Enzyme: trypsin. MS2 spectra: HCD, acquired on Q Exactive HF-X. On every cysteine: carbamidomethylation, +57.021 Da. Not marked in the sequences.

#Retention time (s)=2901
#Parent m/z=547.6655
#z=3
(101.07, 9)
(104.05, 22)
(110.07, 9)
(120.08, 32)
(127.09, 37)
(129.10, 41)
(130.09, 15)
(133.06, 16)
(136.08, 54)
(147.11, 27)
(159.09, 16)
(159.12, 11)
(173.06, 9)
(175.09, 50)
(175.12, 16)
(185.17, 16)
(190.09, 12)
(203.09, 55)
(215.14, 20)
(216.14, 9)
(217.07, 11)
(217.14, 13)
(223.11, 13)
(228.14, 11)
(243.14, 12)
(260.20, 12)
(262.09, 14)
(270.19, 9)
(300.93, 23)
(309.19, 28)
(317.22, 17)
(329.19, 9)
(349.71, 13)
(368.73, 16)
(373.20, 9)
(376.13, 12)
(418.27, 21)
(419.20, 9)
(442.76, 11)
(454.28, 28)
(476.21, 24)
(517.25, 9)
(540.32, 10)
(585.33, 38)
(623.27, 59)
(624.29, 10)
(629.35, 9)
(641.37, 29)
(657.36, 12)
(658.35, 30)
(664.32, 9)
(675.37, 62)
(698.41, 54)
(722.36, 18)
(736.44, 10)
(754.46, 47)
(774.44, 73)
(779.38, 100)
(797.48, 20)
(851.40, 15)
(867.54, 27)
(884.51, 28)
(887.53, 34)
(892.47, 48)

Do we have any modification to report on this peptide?
Negative.

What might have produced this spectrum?
SKGPVATLLVQEGTLK - 99%

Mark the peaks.
y1 +K at 147.11, y2 +L at 260.20, y4 +GT at 418.27, y6 +QE at 675.37, y7 +V at 774.44, y8 +L at 887.53, b6 at 540.32, b7 +T at 641.37, b8 +L at 754.46, b9 +L at 867.54, y1-H2O at 129.10, y1-NH3 at 130.09, y6-H2O at 657.36, y6-NH3 at 658.35, y6-H2O 2+ at 329.19, b8-H2O at 736.44, b8-H2O 2+ at 368.73, Imm-Q at 101.07
Likely co-fragmented peptide: M(+15.99)NNMSYSVLMHGLK (3+), giving b2 at 262.09, y3 at 317.22, b3 at 376.13, y4 at 454.28, y5 at 585.33, y6 at 698.41, y7 at 797.48, y8 at 884.51